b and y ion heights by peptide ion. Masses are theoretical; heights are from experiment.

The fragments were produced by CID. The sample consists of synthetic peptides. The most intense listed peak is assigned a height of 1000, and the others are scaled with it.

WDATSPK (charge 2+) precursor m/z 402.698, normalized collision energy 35
147.113 (16) (y1)
244.166 (141) (y2)
302.114 (481) (b2)
331.198 (77) (y3)
373.151 (87) (b3)
432.245 (155) (y4)
474.198 (19) (b4)
503.282 (1000) (y5)
561.230 (7) (b5)
618.309 (374) (y6)
658.283 (5) (b6)

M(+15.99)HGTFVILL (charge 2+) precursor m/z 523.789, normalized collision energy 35
245.186 (120) (y2)
285.102 (1) (b2)
342.123 (1) (b3)
345.157 (1) (b6 2+)
358.270 (31) (y3)
401.699 (148) (b7 2+)
443.171 (5) (b4)
450.271 (2) (y8 2+)
457.338 (16) (y4)
458.241 (1000) (b8 2+)
590.239 (8) (b5)
604.407 (1) (y5)
689.308 (76) (b6)
705.455 (1) (y6)
762.476 (1) (y7)
802.392 (372) (b7)
915.476 (74) (b8)

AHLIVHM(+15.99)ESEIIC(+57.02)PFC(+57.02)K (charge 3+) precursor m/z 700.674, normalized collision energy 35
209.103 (83) (b2)
218.139 (4) (b4 2+)
227.610 (15) (y3 2+)
276.136 (18) (y4 2+)
307.143 (43) (y2)
322.187 (112) (b3)
336.203 (32) (b6 2+)
356.151 (42) (y5 2+)
409.721 (68) (b7 2+)
412.693 (49) (y6 2+)
435.271 (39) (b4)
454.212 (43) (y3)
469.235 (35) (y7 2+)
474.242 (100) (b8 2+)
517.758 (141) (b9 2+)
534.340 (79) (b5)
551.265 (377) (y4)
577.273 (31) (y9 2+)
582.279 (462) (b10 2+)
638.821 (878) (b11 2+)
641.794 (16) (y10 2+)
671.399 (118) (b6)
695.363 (58) (b12 2+)
711.295 (448) (y5)
715.312 (25) (y11 2+)
775.379 (310) (b13 2+)
783.841 (119) (y12 2+)
818.434 (23) (b7)
823.905 (20) (b14 2+)
824.379 (539) (y6)
833.375 (139) (y13 2+)
889.917 (341) (y14 2+)
897.439 (81) (b15 2+)
937.463 (277) (y7)
946.459 (1000) (y15 2+)
947.477 (351) (b8)
977.455 (148) (b16 2+)
1034.509 (24) (b9)
1066.506 (80) (y8)
1153.538 (73) (y9)
1163.551 (78) (b10)
1276.635 (53) (b11)
1282.581 (34) (y10)
1389.719 (44) (b12)
1429.616 (11) (y11)
1549.750 (10) (b13)
1566.675 (1) (y12)

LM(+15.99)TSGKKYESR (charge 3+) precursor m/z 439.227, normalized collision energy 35
175.119 (4) (y1)
196.100 (1) (y3 2+)
261.127 (75) (b2)
262.151 (120) (y2)
277.632 (24) (y4 2+)
317.665 (3) (b6 2+)
341.680 (92) (y5 2+)
362.174 (26) (b3)
381.713 (36) (b7 2+)
391.194 (39) (y3)
434.238 (12) (y7 2+)
449.206 (6) (b4)
463.244 (18) (b8 2+)
477.754 (164) (y8 2+)
506.228 (24) (b5)
527.766 (122) (b9 2+)
528.278 (1000) (y9 2+)
554.257 (139) (y4)
571.282 (16) (b10 2+)
601.795 (416) (y10 2+)
634.323 (18) (b6)
682.352 (34) (y5)
762.418 (13) (b7)
810.447 (1) (y6)
867.468 (2) (y7)

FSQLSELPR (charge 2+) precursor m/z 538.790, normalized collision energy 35
175.119 (25) (y1)
235.108 (61) (b2)
272.172 (519) (y2)
301.169 (14) (y5 2+)
363.166 (198) (b3)
385.256 (282) (y3)
421.740 (374) (y7 2+)
465.256 (57) (y8 2+)
476.250 (373) (b4)
514.298 (317) (y4)
563.282 (95) (b5)
601.330 (1000) (y5)
692.325 (120) (b6)
714.414 (529) (y6)
805.409 (288) (b7)
842.473 (178) (y7)
902.462 (19) (b8)
929.505 (42) (y8)

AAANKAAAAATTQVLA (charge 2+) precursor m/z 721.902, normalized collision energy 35
203.139 (2) (y2)
214.119 (2) (b3)
302.207 (4) (y3)
328.162 (11) (b4)
335.188 (4) (b8 2+)
406.225 (6) (b10 2+)
430.266 (23) (y4)
456.257 (41) (b5)
507.272 (12) (b12 2+)
527.294 (85) (b6)
531.314 (17) (y5)
558.325 (20) (y12 2+)
571.302 (58) (b13 2+)
598.331 (260) (b7)
615.346 (86) (y13 2+)
620.836 (81) (b14 2+)
632.361 (206) (y6)
669.368 (274) (b8)
677.378 (1000) (b15 2+)
686.383 (126) (y15 2+)
703.398 (370) (y7)
740.405 (239) (b9)
774.436 (85) (y8)
811.442 (18) (b10)
845.473 (94) (y9)
912.490 (26) (b11)
916.510 (39) (y10)
987.547 (26) (y11)
1013.537 (9) (b12)
1115.642 (7) (y12)
1141.596 (12) (b13)
1229.685 (5) (y13)
1240.664 (11) (b14)
1300.722 (2) (y14)

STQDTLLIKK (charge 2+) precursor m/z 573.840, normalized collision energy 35
189.087 (109) (b2)
275.208 (388) (y2)
307.734 (2) (y5 2+)
317.146 (30) (b3)
358.257 (52) (y6 2+)
388.292 (261) (y3)
415.771 (9) (y7 2+)
432.173 (356) (b4)
479.800 (857) (y8 2+)
501.376 (374) (y4)
530.324 (519) (y9 2+)
533.220 (119) (b5)
614.460 (223) (y5)
646.304 (96) (b6)
715.508 (1000) (y6)
759.388 (229) (b7)
830.535 (927) (y7)
872.472 (206) (b8)
958.593 (642) (y8)
1000.567 (29) (b9)
1059.641 (2) (y9)

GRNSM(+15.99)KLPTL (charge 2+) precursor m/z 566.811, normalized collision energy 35
214.130 (5) (b2)
233.150 (84) (y2)
286.194 (6) (y5 2+)
328.173 (8) (b3)
330.202 (595) (y3)
402.213 (72) (b7 2+)
415.205 (11) (b4)
443.286 (101) (y4)
450.740 (156) (b8 2+)
460.250 (31) (y8 2+)
501.263 (304) (b9 2+)
538.300 (18) (y9 2+)
562.240 (4) (b5)
571.381 (3) (y5)
690.335 (137) (b6)
718.417 (1) (y6)
803.419 (1000) (b7)
805.449 (12) (y7)
900.472 (7) (b8)
919.492 (8) (y8)
1001.520 (5) (b9)

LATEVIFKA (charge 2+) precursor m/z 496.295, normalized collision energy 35
185.128 (28) (b2)
218.150 (19) (y2)
286.176 (22) (b3)
289.189 (1) (y5 2+)
365.218 (35) (y3)
404.234 (30) (y7 2+)
415.219 (19) (b4)
439.753 (8) (y8 2+)
451.771 (1000) (b8 2+)
478.302 (133) (y4)
514.287 (80) (b5)
577.371 (23) (y5)
627.371 (95) (b6)
706.413 (18) (y6)
774.440 (114) (b7)
807.461 (96) (y7)
878.498 (11) (y8)
902.535 (159) (b8)

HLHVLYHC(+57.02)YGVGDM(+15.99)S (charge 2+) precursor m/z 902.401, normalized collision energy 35
251.150 (5) (b2)
368.112 (27) (y3)
388.209 (28) (b3)
425.134 (132) (y4)
487.278 (138) (b4)
524.202 (42) (y5)
530.761 (7) (b8 2+)
581.224 (343) (y6)
600.362 (134) (b5)
612.293 (33) (b9 2+)
640.803 (95) (b10 2+)
659.266 (31) (y11 2+)
690.338 (403) (b11 2+)
718.848 (141) (b12 2+)
744.287 (156) (y7)
763.425 (438) (b6)
776.362 (612) (b13 2+)
777.329 (588) (y13 2+)
849.879 (1000) (b14 2+)
1041.376 (404) (y9)
1060.515 (184) (b8)
1204.440 (250) (y10)
1223.578 (492) (b9)
1280.599 (167) (b10)
1317.524 (221) (y11)
1379.668 (625) (b11)
1416.592 (139) (y12)
1436.689 (64) (b12)
1551.716 (143) (b13)
1553.651 (329) (y13)
1666.735 (4) (y14)
1698.752 (3) (b14)